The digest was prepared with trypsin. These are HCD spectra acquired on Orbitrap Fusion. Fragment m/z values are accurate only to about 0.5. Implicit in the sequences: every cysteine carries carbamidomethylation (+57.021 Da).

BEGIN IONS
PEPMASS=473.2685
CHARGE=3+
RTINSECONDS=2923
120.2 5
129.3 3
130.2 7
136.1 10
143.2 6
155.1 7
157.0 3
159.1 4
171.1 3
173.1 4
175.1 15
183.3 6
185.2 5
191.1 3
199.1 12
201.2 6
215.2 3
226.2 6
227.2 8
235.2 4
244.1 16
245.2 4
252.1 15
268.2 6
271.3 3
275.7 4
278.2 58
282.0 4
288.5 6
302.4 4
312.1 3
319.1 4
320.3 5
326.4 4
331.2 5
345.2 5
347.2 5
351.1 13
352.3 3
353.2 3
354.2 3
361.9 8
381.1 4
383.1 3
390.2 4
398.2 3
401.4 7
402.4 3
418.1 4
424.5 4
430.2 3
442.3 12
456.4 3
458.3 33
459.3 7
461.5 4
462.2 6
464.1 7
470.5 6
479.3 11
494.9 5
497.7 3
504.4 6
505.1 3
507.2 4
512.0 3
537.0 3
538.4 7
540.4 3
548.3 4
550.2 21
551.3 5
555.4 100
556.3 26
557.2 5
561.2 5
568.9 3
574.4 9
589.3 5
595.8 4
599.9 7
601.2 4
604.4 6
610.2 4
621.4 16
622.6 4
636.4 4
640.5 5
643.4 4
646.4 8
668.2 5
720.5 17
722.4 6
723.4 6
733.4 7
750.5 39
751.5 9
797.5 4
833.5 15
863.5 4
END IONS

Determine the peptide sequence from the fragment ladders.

From precursor m/z 473.2685 and charge 3+, the neutral mass comes to 1416.784 Da.

In the y series, reading runs from the C-terminus and begins at water plus a proton (19.018):
y1 175.1: +156.1 = R
y? 458.3: +283.2 = tentatively P + W, order unknown
y? 555.4: +97.1 = P
y? 797.5: +242.1 = tentatively E + L/I, or K/Q + N, order unknown
MH+ - last y ion: 620.3 = a stretch that the mass alone does not identify

Beginning at a proton (1.007), read the b ions from the N-terminus:
b2 252.1: +251.1 = tentatively H + N, order unknown
b3 351.1: +99.0 = V
b4 479.3: +128.2 = K/Q
b5 550.2: +70.9 = A
b6 621.4: +71.2 = A
b7 750.5: +129.1 = E
b8 863.5: +113.0 = L/I

The steps fix [251.1]V(K/Q)AAELP[283.2]R, where a mass stands for residues that they leave open. Leu and Ile weigh the same, so both are written L.

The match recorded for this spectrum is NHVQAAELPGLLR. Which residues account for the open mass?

251.1 Da is NH, whose residues add up to 251.102.
283.2 Da is GLL, whose residues add up to 283.190.
Total: 1416.784 Da calculated, 1416.784 Da from the precursor.

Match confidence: confident
Assigned peaks: 555.4 y5+, 278.2 y5++, 750.5 b7+, 458.3 y4+, 556.3 y5+ isotope, 550.2 b5+, 621.4 b6+, 252.1 b2+, 175.1 y1+, 351.1 b3+, 479.3 b4+, 751.5 b7+ isotope, 459.3 y4+ isotope, 551.3 b5+ isotope, 863.5 b8+, 797.5 y7+